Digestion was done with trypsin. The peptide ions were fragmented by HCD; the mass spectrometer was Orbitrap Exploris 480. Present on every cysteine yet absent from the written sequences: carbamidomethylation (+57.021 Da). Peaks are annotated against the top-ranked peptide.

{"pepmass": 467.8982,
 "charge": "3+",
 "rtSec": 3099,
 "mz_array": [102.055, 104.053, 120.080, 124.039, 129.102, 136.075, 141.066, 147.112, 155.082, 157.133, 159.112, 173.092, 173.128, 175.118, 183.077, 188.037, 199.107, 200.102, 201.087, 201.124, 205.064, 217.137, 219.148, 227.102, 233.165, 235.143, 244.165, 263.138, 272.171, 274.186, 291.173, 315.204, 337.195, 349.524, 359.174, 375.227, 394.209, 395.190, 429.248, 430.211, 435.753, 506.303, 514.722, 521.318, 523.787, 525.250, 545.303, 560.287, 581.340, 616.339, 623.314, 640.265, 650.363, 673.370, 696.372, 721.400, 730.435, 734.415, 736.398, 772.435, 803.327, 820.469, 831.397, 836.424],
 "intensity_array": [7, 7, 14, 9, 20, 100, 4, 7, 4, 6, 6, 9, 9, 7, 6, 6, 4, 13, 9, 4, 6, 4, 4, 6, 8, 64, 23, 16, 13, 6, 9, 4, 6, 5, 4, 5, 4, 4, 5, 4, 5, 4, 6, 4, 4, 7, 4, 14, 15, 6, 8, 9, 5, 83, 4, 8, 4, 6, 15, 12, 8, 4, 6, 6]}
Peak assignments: 147.112 y1 +K; 581.340 y5; 291.173 y5++; 696.372 y6 +D; 430.211 y7++ +Y; 129.102 y1-H2O; 394.209 b4-H2O; 395.190 b4-NH3; 525.250 b5-H2O; 803.327 b7-H2O; 104.053 immonium M; 136.075 immonium Y
Top candidate: QPSVMYDPSHLK
Confidence in the match: 90%
Runners-up: -
Bond coverage: 4 of 11; Source protein: beta-glucosidase (bglX_4, A0A6N2WM23); Position in protein: 363-374; Protein's organism: Bacteroides intestinalis; Residues whose order the peaks leave open: Q1-M5, P8-L11
Another precursor seems to contribute: QADREGYPEVAEAFKR [z=4] - 175.118 y1; 200.102 b2; 521.318 y4; 650.363 y5; 721.400 y6; 820.469 y7